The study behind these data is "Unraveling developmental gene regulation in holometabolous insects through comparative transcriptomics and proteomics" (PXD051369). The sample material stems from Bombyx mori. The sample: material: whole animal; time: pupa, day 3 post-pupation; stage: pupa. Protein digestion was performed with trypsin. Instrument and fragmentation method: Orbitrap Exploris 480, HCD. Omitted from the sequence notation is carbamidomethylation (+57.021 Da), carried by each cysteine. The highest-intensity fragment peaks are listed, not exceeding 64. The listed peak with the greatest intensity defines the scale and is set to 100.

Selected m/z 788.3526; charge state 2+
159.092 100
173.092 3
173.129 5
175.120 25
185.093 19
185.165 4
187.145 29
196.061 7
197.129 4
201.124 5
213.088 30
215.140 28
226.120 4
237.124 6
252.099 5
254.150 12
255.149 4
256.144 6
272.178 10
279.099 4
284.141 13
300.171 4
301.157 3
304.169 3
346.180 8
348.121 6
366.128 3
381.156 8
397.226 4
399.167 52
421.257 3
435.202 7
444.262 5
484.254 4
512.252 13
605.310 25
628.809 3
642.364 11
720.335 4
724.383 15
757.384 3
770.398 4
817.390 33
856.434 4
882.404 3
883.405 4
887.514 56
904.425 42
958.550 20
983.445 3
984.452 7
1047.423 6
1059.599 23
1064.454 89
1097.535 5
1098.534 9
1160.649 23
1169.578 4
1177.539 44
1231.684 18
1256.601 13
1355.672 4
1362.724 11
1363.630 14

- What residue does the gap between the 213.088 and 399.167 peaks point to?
  It works out to 186.079, which fits tryptophan (W) (residue mass 186.079).

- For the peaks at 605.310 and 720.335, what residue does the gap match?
  Measured gap 115.025 versus residue mass 115.027: a match to aspartate (D).

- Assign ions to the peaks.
  175.120: y1 +R
435.202: y3 +ME
605.310: y5 +AV
720.335: y6 +D
817.390: y7 +P
904.425: y8 +S
1064.454: y9 +C
1177.539: y10 +L
1363.630: y11 +W
213.088: b2 +DP
399.167: b3 +W
512.252: b4 +L
1047.423: y9-NH3
381.156: b3-H2O
185.093: a2
484.254: a4
256.144: internal PW-CO
272.178: internal WL-CO
284.141: internal PW
300.171: internal WL
397.226: internal PWL
159.092: immonium W

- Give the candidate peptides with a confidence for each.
  DPWLCSPDAVMER
Reliability: near certain, 99%
Not ruled out: n/a

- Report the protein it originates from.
  N-sulfoglucosamine sulfohydrolase (A0A8R2AMQ8), residues 482 to 494.

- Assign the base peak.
  At m/z 159.092: immonium W, corresponding to the immonium ion of tryptophan.

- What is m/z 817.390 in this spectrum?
  The ion y7 gives the peak at m/z 817.390; it corresponds to the last 7 residues (PDAVMER), charge 1+.

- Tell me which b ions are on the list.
  b2, b3 and b4.